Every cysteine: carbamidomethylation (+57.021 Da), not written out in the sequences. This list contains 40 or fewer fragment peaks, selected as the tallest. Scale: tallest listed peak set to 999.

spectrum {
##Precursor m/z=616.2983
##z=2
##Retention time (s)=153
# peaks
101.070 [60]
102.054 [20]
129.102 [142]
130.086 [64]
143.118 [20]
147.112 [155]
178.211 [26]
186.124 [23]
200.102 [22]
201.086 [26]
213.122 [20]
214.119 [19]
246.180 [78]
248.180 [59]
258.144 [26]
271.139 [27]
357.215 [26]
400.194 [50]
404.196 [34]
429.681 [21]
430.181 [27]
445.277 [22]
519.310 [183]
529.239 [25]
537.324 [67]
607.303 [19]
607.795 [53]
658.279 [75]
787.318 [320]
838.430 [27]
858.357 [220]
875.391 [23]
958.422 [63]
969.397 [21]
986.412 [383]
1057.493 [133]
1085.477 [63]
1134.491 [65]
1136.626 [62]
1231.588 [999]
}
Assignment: RQDEEEAQVK - 0.99
Monoisotopic mass: 1230.5840 Da; Mass error: -1.6 ppm; Bond coverage: 7 of 9; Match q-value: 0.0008; Order taken from the database: R1-D3
Fragment ions: {"y1": 147.112, "y2": 246.180, "y4": 445.277, "b3": 400.194, "b4": 529.239, "b5": 658.279, "b6": 787.318, "b7": 858.357, "b7++": 429.681, "b8": 986.412, "b9": 1085.477, "y1-H2O": 129.102, "y1-NH3": 130.086, "y3-NH3": 357.215, "b8-NH3": 969.397, "a8": 958.422, "a9": 1057.493, "precursor": 1231.588, "int AQ": 200.102, "int EA": 201.086, "immonium Q": 101.070, "immonium E": 102.054}

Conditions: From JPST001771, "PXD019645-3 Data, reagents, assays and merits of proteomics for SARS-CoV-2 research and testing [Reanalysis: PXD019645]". Conditions of this sample: material: cells. The digesting enzyme was trypsin. Which instrument? Orbitrap Fusion Lumos.